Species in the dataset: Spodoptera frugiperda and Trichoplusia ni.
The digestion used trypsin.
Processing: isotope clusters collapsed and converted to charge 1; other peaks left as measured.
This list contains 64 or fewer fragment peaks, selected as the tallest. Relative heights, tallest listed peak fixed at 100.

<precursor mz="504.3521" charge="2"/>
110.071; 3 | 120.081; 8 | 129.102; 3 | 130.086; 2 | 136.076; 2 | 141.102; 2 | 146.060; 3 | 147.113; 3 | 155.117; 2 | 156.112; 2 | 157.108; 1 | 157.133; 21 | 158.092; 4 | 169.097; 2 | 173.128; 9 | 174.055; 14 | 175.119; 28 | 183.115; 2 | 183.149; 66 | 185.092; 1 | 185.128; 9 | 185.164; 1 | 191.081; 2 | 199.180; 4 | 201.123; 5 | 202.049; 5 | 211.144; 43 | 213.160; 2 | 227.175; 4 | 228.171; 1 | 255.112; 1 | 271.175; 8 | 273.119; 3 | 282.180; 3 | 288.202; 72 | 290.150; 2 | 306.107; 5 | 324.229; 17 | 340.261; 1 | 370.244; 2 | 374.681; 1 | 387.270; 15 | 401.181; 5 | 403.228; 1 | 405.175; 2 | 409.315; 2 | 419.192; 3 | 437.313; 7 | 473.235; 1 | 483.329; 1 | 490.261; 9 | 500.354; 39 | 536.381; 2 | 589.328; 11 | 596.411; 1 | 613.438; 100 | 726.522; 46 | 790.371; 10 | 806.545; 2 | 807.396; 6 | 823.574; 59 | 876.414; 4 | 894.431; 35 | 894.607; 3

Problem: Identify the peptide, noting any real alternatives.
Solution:
1. LAPLLLVLR (prob. 0.99)

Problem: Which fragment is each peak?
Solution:
141.102: int. AP-CO
157.108: y1-H2O
157.133: a2
158.092: y1-NH3
169.097: int. AP
175.119: y1
183.149: int. PL-CO
185.128: b2
185.164: int. LV-CO
199.180: int. LL-CO
211.144: int. PL
213.160: int. LV
227.175: int. LL
271.175: y2-NH3
282.180: b3
288.202: y2
324.229: int. PLL
340.261: int. LLL
370.244: y3-NH3
387.270: y3
437.313: int. PLLL
483.329: y4-NH3
500.354: y4
536.381: int. PLLLV
596.411: y5-NH3
613.438: y5
726.522: y6
806.545: y7-NH3
823.574: y7
894.607: y8

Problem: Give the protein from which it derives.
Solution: UDP-glucose:glycoprotein glucosyltransferase (LOC118262403, A0A9R0CUB4, Spodoptera frugiperda), residues 1013 to 1021 (shared; other genes: 1).